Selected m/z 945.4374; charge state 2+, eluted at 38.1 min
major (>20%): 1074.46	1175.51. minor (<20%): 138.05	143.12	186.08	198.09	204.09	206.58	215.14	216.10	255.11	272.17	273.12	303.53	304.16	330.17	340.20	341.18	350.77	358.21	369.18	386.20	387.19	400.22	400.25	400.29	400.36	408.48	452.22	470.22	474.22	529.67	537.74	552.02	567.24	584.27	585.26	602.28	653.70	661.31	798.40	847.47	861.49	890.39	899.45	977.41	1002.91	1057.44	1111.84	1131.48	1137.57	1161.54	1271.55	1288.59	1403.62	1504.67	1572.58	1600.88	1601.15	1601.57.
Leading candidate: QSGITDLTPSNDC[+57.0215]QTPR 99%
Mods: carbamidomethylation on C13 | Molecular formula: C75H124N24O31S | Calculated monoisotopic mass: 1888.8585 Da | Share of listed intensity explained: 71% | Cleavages seen: 10 of 16 | Observed mass: 1888.860 Da | Order taken from the database: Q1-S2, S10-D12, C13-T15, P16-R17
Assignments: y2 = 272.17; y5 = 661.31; y8 = 977.41; y9 = 1074.46; y9++ = 537.74; y10 = 1175.51; y11 = 1288.59; y12 = 1403.62; y13 = 1504.67; b2 = 216.10; b3 = 273.12; b4 = 386.20; b6 = 602.28; y9-NH3 = 1057.44; b2-H2O = 198.09; b3-H2O = 255.11; b4-NH3 = 369.18; b5-NH3 = 470.22; b6-H2O = 584.27; b6-NH3 = 585.26; b8-H2O = 798.40; a4 = 358.21; internal IT = 215.14; internal ITD = 330.17; internal GITD = 387.19

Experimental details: Sample origin: Schistosoma mansoni. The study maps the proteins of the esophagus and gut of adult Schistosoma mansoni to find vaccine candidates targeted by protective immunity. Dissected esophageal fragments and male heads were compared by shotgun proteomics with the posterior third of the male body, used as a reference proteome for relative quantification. The sample: material: esophageal fragment; time: adult, 45 days after mouse infection. Proteolysis was carried out with trypsin.